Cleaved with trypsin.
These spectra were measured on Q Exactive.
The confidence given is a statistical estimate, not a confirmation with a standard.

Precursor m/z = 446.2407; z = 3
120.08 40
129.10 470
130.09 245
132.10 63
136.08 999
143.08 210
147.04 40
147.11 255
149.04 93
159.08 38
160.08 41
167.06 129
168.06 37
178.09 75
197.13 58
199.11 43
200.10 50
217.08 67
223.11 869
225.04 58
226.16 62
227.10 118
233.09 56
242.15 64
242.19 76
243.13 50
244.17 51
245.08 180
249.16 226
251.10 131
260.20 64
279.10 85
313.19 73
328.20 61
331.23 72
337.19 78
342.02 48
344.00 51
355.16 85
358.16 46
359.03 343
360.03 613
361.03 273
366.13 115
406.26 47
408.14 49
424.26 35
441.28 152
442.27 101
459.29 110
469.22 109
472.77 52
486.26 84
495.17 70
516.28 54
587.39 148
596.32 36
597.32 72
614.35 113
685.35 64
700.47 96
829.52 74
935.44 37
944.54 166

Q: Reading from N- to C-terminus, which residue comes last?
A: Lysine (K)

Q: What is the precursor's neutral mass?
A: (m/z − 1.00728) × 3 = 1335.700 Da.

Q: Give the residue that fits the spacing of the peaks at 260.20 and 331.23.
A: Gap: 71.03 | Match: alanine (A) | Residue mass: 71.04

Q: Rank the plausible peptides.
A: AASYDEIKQAIK
Posterior probability: 99%

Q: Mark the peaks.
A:
- 136.08: immonium Y
- 129.10: y1-H2O
- 147.11: y1
- 130.09: y1-NH3
- 143.08: b2
- 944.54: y8
- 441.28: y4-H2O
- 587.39: y5
- 366.13: int SYD
- 459.29: y4
- 442.27: y4-NH3
- 700.47: y6
- 486.26: int DEIK
- 242.19: y2-H2O
- 829.52: y7
- 313.19: int QAI
- 331.23: y3
- 495.17: int SYDE
- 260.20: y2
- 328.20: int KQA
- 472.77: y8^2
- 408.14: int YDE
- 406.26: y7-H2O^2
- 358.16: int DEI

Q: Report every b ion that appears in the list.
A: b2.

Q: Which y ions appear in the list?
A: y1, y2, y3, y4, y5, y6, y7 and y8.